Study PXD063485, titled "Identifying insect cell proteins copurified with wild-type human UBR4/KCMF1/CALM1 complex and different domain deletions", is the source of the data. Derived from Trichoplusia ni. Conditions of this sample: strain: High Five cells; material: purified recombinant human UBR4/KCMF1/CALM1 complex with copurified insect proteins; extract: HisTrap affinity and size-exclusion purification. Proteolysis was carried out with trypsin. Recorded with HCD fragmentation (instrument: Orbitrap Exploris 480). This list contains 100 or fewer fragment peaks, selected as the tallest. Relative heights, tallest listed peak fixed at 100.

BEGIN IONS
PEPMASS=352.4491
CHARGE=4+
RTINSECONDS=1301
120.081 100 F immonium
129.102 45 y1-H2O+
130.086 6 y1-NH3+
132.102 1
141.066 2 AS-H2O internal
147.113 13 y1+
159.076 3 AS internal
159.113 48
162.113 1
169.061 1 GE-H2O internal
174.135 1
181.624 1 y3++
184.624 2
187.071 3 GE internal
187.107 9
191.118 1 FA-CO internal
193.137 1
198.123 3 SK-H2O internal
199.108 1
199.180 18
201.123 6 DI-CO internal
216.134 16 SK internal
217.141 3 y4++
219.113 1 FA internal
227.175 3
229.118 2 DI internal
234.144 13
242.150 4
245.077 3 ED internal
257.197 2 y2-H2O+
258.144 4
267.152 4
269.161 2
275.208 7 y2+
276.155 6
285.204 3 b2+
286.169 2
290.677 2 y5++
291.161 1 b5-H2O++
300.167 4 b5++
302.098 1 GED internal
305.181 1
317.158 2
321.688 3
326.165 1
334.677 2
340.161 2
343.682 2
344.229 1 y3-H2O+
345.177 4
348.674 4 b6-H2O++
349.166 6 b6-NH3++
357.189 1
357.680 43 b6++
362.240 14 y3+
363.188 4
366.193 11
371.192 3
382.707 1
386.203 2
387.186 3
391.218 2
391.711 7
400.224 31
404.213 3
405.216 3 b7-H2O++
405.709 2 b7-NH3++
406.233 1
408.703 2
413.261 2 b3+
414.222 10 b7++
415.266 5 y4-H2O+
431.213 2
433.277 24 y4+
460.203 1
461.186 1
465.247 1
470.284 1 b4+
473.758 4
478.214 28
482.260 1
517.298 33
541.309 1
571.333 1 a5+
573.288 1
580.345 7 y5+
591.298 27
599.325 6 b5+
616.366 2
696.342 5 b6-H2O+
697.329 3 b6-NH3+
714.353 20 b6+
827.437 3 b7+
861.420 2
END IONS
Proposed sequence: RKQGEDIFASKK
Confidence: 0.99
Elemental formula: C61H103N19O19; Precursor mass error: -0.3 ppm; Backbone bonds with an ion: 10 of 11; Protein match: Large ribosomal subunit protein eL6 (LOC113503104, A0A7E5WJ27); Protein positions: 207-218; Protein's organism: Trichoplusia ni; Order not fixed by the main ion series: R1-K2